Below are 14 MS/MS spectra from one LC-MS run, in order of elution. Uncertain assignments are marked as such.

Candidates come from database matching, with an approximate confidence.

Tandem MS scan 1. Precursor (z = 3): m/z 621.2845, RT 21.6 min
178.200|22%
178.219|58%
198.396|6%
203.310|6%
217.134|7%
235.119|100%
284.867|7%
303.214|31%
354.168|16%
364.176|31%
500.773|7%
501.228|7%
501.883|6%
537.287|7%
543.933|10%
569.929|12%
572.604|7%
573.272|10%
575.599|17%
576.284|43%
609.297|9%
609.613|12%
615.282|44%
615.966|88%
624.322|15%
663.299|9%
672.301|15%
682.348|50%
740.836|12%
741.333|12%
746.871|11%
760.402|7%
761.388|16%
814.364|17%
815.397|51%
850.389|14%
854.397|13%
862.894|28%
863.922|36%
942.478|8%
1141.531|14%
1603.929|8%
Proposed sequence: HPFHW(+15.99)GGHEHSSTTTK
Match confidence: more likely than not
Peaks accounted for: 235.119 -> b2; 615.282 -> precursor-H2O^3; 364.176 -> b3-H2O; 862.894 -> y15^2; 575.599 -> y15^3; 814.364 -> y14^2; 761.388 -> y7; 624.322 -> y6; 672.301 -> y12^2; 1141.531 -> y11; 741.333 -> y13^2+i; 740.836 -> y13^2; 663.299 -> y12-H2O^2; 537.287 -> y5; 501.228 -> b4-H2O

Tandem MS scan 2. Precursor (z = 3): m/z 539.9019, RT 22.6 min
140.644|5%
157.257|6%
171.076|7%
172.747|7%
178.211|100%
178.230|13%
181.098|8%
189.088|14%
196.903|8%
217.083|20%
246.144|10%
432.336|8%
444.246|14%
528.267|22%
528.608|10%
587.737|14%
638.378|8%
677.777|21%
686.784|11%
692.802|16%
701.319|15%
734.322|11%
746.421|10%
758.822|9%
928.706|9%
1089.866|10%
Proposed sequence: TDTSHHDQDHPTLN
Match confidence: highly likely
Molecular formula: C65H96N22O27
Peaks accounted for: 677.777 -> b12-H2O^2; 217.083 -> b2; 692.802 -> y12-NH3^2; 701.319 -> y12^2; 587.737 -> b10^2; 189.088 -> a2; 444.246 -> y4; 734.322 -> b13-H2O^2; 686.784 -> b12^2; 246.144 -> y2; 758.822 -> y13^2

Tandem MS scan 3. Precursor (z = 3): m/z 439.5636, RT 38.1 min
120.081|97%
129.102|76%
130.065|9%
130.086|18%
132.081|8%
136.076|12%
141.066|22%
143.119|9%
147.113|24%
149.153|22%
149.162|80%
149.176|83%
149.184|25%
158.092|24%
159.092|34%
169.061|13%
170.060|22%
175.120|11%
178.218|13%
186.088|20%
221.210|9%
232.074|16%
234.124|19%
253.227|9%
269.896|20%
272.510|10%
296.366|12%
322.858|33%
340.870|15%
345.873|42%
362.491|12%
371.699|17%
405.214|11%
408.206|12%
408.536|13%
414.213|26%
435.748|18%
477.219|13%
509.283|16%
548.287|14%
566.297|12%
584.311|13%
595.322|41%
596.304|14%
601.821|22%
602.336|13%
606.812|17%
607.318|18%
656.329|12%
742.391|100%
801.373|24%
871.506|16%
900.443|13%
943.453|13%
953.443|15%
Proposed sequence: NANFKFT(-18.01)DHLK
Match confidence: about even
Other contenders: NANFKFTD(-18.01)HLK, about even
Peaks accounted for for the first candidate: 742.391 -> y6; 120.081 -> immonium F; 129.102 -> y1-H2O; 595.322 -> y5; 147.113 -> y1; 158.092 -> a2; 601.821 -> y10^2; 186.088 -> b2; 130.086 -> y1-NH3; 435.748 -> y7^2; 371.699 -> y6^2; 509.283 -> y8^2; 169.061 -> b2-NH3; 566.297 -> y9^2

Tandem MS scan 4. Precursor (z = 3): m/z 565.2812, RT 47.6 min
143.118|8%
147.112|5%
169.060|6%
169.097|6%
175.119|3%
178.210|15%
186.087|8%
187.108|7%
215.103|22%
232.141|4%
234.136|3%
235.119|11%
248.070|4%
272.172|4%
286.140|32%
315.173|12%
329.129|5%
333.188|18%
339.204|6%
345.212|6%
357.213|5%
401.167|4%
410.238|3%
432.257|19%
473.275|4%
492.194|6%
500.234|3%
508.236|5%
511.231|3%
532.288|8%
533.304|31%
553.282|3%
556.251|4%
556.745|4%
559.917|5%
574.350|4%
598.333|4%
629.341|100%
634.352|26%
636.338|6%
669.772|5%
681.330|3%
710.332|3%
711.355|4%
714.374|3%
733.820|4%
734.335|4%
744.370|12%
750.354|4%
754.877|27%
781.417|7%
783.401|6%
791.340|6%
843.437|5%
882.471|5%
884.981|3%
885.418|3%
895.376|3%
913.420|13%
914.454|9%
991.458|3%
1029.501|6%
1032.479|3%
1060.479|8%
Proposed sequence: GQSYRGTYFTTVTGR
Match confidence: almost certain
Molecular formula: C74H112N22O24
Peaks accounted for: 533.304 -> y5; 754.877 -> y13^2; 634.352 -> y6; 432.257 -> y4; 333.188 -> y3; 913.420 -> b8; 315.173 -> y3-H2O; 186.087 -> b2; 1060.479 -> b9; 781.417 -> y7; 169.060 -> b2-NH3; 232.141 -> y2; 750.354 -> b7; 711.355 -> y12^2; 175.119 -> y1; 885.418 -> a8; 681.330 -> b12^2

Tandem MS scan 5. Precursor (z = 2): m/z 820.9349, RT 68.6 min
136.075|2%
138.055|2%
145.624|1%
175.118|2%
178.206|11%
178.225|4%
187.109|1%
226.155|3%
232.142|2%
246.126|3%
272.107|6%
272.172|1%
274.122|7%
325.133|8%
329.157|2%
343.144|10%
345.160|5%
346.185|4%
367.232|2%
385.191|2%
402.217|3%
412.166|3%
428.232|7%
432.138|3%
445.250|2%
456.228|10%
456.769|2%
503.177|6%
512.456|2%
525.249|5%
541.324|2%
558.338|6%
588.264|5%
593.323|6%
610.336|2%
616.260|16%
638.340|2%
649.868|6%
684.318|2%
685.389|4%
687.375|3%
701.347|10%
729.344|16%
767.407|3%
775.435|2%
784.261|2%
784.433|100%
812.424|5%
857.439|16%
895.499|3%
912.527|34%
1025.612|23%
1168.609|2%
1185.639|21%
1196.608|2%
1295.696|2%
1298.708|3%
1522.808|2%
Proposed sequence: C(+39.99)KALC(+57.02)LKPELVNGR
Match confidence: less likely
Other contenders: C(+39.99)KALC(+57.02)LKPEIVNGR, less likely
Peaks accounted for for the first candidate: 784.433 -> y7; 912.527 -> y8; 1025.612 -> y9; 1185.639 -> y10; 729.344 -> b6; 857.439 -> b7; 616.260 -> b5; 456.228 -> b4; 701.347 -> a6; 343.144 -> b3; 325.133 -> b3-H2O; 274.122 -> int(LC(+57.02)); 428.232 -> y4-NH3; 593.323 -> y10^2; 558.338 -> y5; 272.107 -> b2; 649.868 -> y11^2; 345.160 -> int(ALC(+57.02)); 812.424 -> precursor-NH3^2; 588.264 -> a5; 685.389 -> y12^2; 346.185 -> y3; 246.126 -> int(LC(+57.02)-CO); 402.217 -> int(C(+57.02)LK); 687.375 -> y6; 895.499 -> y8-NH3; 767.407 -> y7-NH3; 226.155 -> int(KP); 175.118 -> y1; 329.157 -> y3-NH3; 1168.609 -> y10-NH3; 445.250 -> y4; 1295.696 -> b11; 232.142 -> y2; 1196.608 -> b10; 456.769 -> y8^2

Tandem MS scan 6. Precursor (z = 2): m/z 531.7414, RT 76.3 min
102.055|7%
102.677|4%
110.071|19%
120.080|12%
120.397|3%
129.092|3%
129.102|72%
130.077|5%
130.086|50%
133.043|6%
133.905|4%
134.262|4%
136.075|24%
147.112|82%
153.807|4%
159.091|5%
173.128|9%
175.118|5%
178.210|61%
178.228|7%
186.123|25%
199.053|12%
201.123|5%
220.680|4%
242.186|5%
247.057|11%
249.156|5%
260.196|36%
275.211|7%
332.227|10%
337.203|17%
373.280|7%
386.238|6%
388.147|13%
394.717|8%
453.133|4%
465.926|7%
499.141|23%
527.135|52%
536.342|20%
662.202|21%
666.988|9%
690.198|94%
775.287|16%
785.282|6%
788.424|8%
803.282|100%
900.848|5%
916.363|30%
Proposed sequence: C(+39.99)MDHYILK
Match confidence: more likely than not
Peaks accounted for: 803.282 -> b6; 690.198 -> b5; 147.112 -> y1; 129.102 -> y1-H2O; 527.135 -> b4; 130.086 -> y1-NH3; 260.196 -> y2; 916.363 -> b7; 136.075 -> immonium Y; 499.141 -> a4; 662.202 -> a5; 536.342 -> y4; 110.071 -> immonium H; 337.203 -> y5^2; 775.287 -> a6; 247.057 -> a2; 788.424 -> y6; 394.717 -> y6^2; 373.280 -> y3; 242.186 -> y2-H2O

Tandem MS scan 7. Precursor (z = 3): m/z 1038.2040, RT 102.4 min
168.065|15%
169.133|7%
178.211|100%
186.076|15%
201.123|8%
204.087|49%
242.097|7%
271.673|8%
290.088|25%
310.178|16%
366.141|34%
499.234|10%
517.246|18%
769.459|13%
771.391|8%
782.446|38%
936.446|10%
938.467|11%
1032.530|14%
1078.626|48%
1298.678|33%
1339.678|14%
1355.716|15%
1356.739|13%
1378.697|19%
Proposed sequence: EVKC(+57.02)PFPLRPDN(+0.98)GFVNYPAKPVLYYK
Match confidence: more likely than not
Peaks accounted for: 1078.626 -> y9; 782.446 -> y6; 1298.678 -> y22^2; 1378.697 -> y23^2; 517.246 -> b4; 310.178 -> y2; 1355.716 -> y11; 1032.530 -> precursor-NH3^3; 1339.678 -> b11; 936.446 -> b16^2; 499.234 -> b4-H2O; 201.123 -> a2

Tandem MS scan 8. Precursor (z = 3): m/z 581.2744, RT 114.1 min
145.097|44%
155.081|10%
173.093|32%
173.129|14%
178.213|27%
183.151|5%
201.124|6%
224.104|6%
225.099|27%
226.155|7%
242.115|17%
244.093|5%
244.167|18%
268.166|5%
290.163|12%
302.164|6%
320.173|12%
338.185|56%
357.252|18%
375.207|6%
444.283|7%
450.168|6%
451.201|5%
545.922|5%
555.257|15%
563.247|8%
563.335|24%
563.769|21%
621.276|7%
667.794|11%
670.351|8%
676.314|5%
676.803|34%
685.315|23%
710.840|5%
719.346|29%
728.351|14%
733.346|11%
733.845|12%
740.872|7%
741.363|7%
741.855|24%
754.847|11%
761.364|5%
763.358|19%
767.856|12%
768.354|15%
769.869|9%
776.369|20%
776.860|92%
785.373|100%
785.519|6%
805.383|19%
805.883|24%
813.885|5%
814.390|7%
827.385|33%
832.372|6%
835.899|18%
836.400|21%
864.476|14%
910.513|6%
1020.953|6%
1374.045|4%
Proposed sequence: ATSIQDWVQKTIAEN + a calcium ion in place of two protons (+37.947 Da) (site open)
Match confidence: highly likely
Peaks accounted for: 785.373 -> y13^2; 776.860 -> y13-NH3^2; 338.185 -> y6^2; 145.097 -> a2; 676.803 -> y11-NH3^2; 827.385 -> y14-NH3^2; 173.093 -> b2; 741.855 -> y12^2; 805.883 -> b14^2+i; 685.315 -> y11^2; 836.400 -> y14^2+i; 776.369 -> y13-H2O^2; 805.383 -> b14^2; 835.899 -> y14^2; 242.115 -> b3-H2O; 173.129 -> int(SI-CO); 733.845 -> y12-NH3^2+i; 733.346 -> y12-NH3^2; 155.081 -> b2-H2O; 621.276 -> y10^2; 740.872 -> b13^2; 201.124 -> int(SI); 676.314 -> y11-H2O^2; 244.093 -> y2-H2O

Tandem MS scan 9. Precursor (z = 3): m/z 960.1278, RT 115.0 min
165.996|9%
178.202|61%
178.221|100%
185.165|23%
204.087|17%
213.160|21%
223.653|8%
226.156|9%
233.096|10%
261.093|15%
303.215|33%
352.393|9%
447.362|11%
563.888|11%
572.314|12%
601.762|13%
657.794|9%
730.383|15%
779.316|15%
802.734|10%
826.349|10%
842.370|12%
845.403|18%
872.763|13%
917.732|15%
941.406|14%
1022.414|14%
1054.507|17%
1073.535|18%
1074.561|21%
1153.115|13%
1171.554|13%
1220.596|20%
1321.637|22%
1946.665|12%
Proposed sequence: MEPKDEDQEVLLQTFLDDASPGDKR as its M+2 isotope
Match confidence: highly likely
Molecular formula: C122H194N32O46S
Peaks accounted for: 303.215 -> y2; 1321.637 -> y12; 1220.596 -> y11; 845.403 -> y8; 1073.535 -> y10; 730.383 -> y7; 261.093 -> b2; 872.763 -> y23^3; 572.314 -> y5; 233.096 -> a2; 657.794 -> b11^2

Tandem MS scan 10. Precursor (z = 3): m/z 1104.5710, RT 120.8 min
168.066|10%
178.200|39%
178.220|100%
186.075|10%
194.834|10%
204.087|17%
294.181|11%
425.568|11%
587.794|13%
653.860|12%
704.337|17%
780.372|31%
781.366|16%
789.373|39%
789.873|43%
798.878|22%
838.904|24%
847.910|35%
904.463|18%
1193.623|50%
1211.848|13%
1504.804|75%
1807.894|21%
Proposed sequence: PYSIHAHGVQTESSTVIPTLPGETLTYVWK
Match confidence: about even
Peaks accounted for: 1504.804 -> y13; 1193.623 -> y10; 789.873 -> b15-NH3^2; 789.373 -> b15-H2O^2; 847.910 -> b16^2; 838.904 -> b16-H2O^2; 1807.894 -> b17; 904.463 -> b17^2; 704.337 -> b13^2; 587.794 -> b11-NH3^2; 653.860 -> y11^2

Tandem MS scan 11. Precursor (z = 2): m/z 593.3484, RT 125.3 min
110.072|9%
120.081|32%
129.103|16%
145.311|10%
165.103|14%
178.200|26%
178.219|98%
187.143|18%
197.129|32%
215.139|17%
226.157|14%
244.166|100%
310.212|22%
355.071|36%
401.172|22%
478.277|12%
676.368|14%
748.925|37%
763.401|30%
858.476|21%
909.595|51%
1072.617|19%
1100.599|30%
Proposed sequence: ITLLS(-18.01)AFVDPK
Match confidence: less likely
Peaks accounted for: 244.166 -> y2; 197.129 -> b2-H2O; 120.081 -> immonium F; 310.212 -> b3-H2O; 858.476 -> y8; 1072.617 -> y10; 187.143 -> a2; 215.139 -> b2; 129.103 -> y1-H2O; 226.157 -> y2-H2O; 676.368 -> y6

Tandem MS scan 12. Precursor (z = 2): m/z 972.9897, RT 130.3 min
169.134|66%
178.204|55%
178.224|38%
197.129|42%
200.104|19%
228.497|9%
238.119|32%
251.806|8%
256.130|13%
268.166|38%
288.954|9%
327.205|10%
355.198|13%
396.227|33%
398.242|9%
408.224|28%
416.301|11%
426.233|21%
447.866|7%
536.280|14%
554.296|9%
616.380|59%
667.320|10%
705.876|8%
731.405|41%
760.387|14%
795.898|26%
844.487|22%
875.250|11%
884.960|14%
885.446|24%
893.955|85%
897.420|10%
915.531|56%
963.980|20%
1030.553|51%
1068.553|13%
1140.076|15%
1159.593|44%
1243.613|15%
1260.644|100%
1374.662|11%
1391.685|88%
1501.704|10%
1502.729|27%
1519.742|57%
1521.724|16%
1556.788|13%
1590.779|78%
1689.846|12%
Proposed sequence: GTPVAQMTEDAIDAERLK
Match confidence: almost certain
Molecular formula: C81H137N23O30S
Peaks accounted for: 1260.644 -> y11; 1391.685 -> y12; 893.955 -> y16^2; 1590.779 -> y14; 169.134 -> int(PV-CO); 616.380 -> y5; 1519.742 -> y13; 915.531 -> y8; 1030.553 -> y9; 1159.593 -> y10; 197.129 -> int(PV); 731.405 -> y6; 268.166 -> int(PVA); 396.227 -> int(PVAQ); 238.119 -> b3-H2O; 408.224 -> b5-H2O; 1502.729 -> y13-NH3; 795.898 -> y14^2; 885.446 -> y16-NH3^2; 844.487 -> y7; 426.233 -> b5; 963.980 -> precursor-H2O^2; 200.104 -> int(AQ); 1243.613 -> y11-NH3; 536.280 -> b6-H2O; 884.960 -> y16-H2O^2; 355.198 -> b4; 256.130 -> b3; 1689.846 -> y15; 416.301 -> y3; 1374.662 -> y12-NH3; 667.320 -> b7-H2O; 327.205 -> a4; 897.420 -> b9-H2O; 398.242 -> a5; 554.296 -> b6

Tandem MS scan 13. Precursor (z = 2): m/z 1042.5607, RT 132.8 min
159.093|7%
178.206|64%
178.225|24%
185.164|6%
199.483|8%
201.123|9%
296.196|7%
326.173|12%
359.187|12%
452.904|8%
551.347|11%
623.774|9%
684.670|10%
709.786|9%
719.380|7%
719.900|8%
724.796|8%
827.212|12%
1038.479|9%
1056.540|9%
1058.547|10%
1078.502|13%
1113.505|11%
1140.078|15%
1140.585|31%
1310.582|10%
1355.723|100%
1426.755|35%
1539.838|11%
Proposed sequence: VTLAC(+57.02)LAPLSGVHFQLW(+15.99)R
Match confidence: less likely
Peaks accounted for: 1355.723 -> y11; 1426.755 -> y12; 1539.838 -> y13; 1058.547 -> y8; 201.123 -> b2; 296.196 -> b3-H2O; 159.093 -> immonium W

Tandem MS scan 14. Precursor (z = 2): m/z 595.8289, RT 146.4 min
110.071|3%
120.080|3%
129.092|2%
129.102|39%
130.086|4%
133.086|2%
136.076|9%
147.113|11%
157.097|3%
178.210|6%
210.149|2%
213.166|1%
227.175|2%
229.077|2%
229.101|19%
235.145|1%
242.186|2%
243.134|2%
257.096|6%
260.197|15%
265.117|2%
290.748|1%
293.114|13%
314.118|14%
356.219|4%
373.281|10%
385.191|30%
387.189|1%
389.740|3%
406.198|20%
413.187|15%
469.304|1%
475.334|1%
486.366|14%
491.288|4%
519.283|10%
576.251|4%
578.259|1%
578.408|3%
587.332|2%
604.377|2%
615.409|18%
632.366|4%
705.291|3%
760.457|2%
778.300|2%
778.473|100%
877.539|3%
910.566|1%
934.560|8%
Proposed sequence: C(+39.99)LGVYELLLK
Match confidence: more likely than not
Peaks accounted for: 778.473 -> y6; 129.102 -> y1-H2O; 385.191 -> a4; 406.198 -> int(YEL); 229.101 -> a2; 615.409 -> y5; 413.187 -> b4; 260.197 -> y2; 486.366 -> y4; 314.118 -> b3; 293.114 -> int(YE); 147.113 -> y1; 519.283 -> int(YELL); 373.281 -> y3; 136.076 -> immonium Y; 934.560 -> y8; 257.096 -> b2; 356.219 -> int(ELL); 576.251 -> b5; 130.086 -> y1-NH3; 705.291 -> b6; 877.539 -> y7; 157.097 -> int(GV); 389.740 -> y6^2; 227.175 -> int(LL); 243.134 -> int(EL); 265.117 -> int(YE-CO); 760.457 -> y6-H2O; 242.186 -> y2-H2O; 469.304 -> int(ELLL)

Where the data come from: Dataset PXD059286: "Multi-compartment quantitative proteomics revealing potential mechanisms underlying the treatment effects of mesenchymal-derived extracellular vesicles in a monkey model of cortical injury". Source organism: Macaca mulatta. Conditions of this sample: material: depleted plasma; health: cortical injury of primary motor cortex; time: 14 days after injury (before second infusion). Digestion: trypsin. Setup: Orbitrap Fusion Lumos, HCD.